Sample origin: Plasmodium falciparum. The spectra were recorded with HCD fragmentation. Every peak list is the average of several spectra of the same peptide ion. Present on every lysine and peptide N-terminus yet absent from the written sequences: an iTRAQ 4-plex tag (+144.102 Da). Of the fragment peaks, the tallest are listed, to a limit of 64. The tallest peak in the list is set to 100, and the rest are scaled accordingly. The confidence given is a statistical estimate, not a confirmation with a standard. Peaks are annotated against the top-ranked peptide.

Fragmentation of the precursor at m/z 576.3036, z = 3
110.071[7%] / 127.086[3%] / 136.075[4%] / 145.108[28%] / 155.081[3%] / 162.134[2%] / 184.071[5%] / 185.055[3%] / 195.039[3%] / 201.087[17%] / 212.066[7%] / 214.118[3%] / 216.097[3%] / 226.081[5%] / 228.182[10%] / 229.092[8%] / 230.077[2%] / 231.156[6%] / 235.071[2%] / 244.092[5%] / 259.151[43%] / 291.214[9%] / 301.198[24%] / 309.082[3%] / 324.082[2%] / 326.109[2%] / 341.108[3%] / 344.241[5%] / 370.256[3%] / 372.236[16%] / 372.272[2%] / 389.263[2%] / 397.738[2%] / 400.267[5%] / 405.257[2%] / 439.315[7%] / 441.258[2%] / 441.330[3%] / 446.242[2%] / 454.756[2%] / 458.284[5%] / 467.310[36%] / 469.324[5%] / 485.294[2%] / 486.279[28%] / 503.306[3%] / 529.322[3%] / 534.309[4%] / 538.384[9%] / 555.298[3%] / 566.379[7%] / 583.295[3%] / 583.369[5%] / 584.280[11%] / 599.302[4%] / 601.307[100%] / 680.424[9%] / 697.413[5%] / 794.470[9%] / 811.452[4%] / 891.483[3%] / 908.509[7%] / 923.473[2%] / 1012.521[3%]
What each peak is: b1 = 259.151, b2 = 372.236, b3 = 486.279, b4 = 601.307, b7 2+ = 534.309, y2-H2O = 201.087, y8-NH3 = 1012.521, b4-H2O = 583.295, b4-NH3 = 584.280, a1 = 231.156, a2 = 344.241, a3 = 458.284, int. VN = 214.118, int. NE-CO = 216.097, int. NE-H2O = 226.081, int. NN = 229.092, int. ND = 230.077, int. NE = 244.092, int. PK = 370.256, int. KV = 372.272, int. PPK = 467.310, int. PKV = 469.324, int. PPKV = 566.379, int. PKVN = 583.369, int. PPKVN = 680.424, int. PKVNN = 697.413, int. PPKVNN = 794.470, int. PKVNNN = 811.452, whole tag = 145.108
Peptide call: NLNDPPKVNNNEA (probable)
Modified residues: only the fixed ones
Chemical formula: C67[13C]6H119N21[15N]2O25
Calculated monoisotopic mass: 1725.8889 Da
Bond coverage: 5 of 12
From protein: Uncharacterized protein MAL13P1.336 (MAL13P1.336, Q8ID39)
Location: 673-685
Organism: Plasmodium falciparum
Order taken from the database: P5-K7, V8-A13